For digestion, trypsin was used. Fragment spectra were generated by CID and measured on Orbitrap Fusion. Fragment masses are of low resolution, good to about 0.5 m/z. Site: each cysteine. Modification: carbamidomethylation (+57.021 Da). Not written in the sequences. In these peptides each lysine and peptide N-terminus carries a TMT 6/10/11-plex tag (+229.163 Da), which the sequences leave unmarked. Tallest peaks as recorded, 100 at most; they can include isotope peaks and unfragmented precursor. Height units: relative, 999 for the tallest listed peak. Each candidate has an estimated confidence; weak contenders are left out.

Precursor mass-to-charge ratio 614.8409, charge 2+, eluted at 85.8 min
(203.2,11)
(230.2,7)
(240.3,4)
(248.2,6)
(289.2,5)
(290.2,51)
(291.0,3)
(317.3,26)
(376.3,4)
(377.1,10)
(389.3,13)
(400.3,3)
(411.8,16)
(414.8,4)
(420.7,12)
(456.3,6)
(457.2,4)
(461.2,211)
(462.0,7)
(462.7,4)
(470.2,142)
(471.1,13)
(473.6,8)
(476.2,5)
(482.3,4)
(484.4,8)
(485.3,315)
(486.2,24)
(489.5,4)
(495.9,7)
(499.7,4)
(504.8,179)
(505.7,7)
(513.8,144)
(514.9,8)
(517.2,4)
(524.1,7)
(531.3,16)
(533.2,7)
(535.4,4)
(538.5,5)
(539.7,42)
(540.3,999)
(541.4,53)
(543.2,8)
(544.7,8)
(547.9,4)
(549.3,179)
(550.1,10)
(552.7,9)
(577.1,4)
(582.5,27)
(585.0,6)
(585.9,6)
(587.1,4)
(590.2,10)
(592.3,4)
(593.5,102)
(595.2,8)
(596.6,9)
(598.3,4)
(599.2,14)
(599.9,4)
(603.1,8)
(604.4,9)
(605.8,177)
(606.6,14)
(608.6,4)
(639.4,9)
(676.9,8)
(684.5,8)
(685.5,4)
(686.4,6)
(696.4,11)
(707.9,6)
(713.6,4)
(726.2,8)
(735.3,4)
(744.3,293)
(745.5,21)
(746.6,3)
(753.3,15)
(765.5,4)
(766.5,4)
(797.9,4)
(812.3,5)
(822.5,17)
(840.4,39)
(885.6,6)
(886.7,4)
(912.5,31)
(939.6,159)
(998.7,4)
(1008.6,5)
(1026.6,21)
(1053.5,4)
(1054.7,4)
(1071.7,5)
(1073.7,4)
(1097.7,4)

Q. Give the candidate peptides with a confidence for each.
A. SPAPGGGSVSAL
Match probability: 0.99
Competing matches: nothing close

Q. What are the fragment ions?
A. 290.2 y3, 744.3 y9, 912.5 y11, 317.3 b1, 485.3 b3, 582.5 b4, 840.4 b8, 939.6 b9, 1026.6 b10, 605.8 prec-18^2, 486.2 b3 isotope, 745.5 y9 isotope